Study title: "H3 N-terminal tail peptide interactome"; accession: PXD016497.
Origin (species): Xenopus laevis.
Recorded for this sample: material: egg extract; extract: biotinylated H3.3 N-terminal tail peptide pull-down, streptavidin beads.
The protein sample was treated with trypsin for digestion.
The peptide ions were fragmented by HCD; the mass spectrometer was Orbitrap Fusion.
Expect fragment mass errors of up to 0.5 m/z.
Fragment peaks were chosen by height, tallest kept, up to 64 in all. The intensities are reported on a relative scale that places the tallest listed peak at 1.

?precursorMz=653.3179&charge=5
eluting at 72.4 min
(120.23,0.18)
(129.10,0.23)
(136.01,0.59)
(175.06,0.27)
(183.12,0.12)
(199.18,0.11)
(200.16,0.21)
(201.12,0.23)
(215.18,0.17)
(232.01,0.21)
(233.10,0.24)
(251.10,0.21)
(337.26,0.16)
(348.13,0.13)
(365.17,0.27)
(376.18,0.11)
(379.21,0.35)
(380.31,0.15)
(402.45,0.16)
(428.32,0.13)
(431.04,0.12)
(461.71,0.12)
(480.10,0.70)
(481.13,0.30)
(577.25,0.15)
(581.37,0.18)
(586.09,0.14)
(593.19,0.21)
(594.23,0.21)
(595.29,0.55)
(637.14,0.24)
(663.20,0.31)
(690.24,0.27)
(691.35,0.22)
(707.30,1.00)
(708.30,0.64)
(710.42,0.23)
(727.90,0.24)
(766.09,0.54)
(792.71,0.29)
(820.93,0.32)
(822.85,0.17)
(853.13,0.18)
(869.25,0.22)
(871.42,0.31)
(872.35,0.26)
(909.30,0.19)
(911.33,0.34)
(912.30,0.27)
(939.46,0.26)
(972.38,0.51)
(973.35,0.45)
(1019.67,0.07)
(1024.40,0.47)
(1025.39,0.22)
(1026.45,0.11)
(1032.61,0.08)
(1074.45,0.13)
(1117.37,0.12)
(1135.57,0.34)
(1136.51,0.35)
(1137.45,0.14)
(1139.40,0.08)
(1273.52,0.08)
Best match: NIHLDNPYDINRAPDELHYTYLDTFGR
Reliability: 99%
PTMs: none | Cleavages seen: 14 of 26 | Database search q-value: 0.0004 | Organism: Xenopus laevis
Ions assigned: imm Y at 136.01, y1 at 175.06, b3^2 at 183.12, a2 at 200.16, y2-17 at 215.18, y2 at 232.01, a3 at 337.26, b3-17 at 348.13, b3 at 365.17, y3 at 379.21, y4 at 480.10, y4 iso1 at 481.13, y5-18 at 577.25, b5 at 593.19, y5 at 595.29, b6 at 707.30, y6 at 708.30, y18^3 at 727.90, y19^3 at 766.09, y7 at 871.42, b16^2 or a8 at 939.46, y8 at 972.38, y9 at 1135.57